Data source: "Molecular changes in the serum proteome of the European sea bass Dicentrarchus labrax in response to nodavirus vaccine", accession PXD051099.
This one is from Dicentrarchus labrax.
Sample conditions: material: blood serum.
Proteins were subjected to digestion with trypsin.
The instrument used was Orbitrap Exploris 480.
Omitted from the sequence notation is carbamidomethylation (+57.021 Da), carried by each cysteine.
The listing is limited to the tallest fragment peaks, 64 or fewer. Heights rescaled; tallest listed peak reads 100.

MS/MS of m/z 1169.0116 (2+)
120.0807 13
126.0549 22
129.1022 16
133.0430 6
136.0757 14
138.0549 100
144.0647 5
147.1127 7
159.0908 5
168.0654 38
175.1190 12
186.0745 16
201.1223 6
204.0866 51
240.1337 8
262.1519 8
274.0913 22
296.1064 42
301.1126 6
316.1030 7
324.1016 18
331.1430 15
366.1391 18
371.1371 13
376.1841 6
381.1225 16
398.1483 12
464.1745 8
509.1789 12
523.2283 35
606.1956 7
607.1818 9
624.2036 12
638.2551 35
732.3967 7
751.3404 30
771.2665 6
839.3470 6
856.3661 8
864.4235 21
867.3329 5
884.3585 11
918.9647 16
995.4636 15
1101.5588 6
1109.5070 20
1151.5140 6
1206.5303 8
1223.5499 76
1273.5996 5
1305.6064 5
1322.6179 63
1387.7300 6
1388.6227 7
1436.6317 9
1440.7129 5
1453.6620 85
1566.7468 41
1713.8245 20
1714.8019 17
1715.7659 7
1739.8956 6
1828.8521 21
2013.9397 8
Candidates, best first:
* CYGQDFLMVNNMLLDCTSR	0.99
Modified residues: only the fixed ones | Calculated mass: 2336.0058 Da | Intensity explained: 61% | Backbone bonds with an ion: 16 of 18 | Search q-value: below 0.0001 | Observed mass: 2336.009 Da | Residues the ladder does not order: C1-Y2, C16-T17
Peak labels:
y12 1453.6620
y10 1223.5499
y11 1322.6179
a2 296.1064
y13 1566.7468
y5 638.2551
y4 523.2283
y6 751.3404
y7 864.4235
y15 1828.8521
y9 1109.5070
y14 1713.8245
b2 324.1016
b3 381.1225
y8 995.4636
immonium Y 136.0757
immonium F 120.0807
b5 624.2036
b4 509.1789
y1 175.1190
b7 884.3585
b5-NH3 607.1818
y12-NH3 1436.6317
y17 2013.9397
y2 262.1519
YGQD internal 464.1745
y10-NH3 1206.5303
a7 856.3661
b5-H2O 606.1956
a1 133.0430
b6 771.2665
DFL internal 376.1841
GQD internal 301.1126
b7-NH3 867.3329
y11-NH3 1305.6064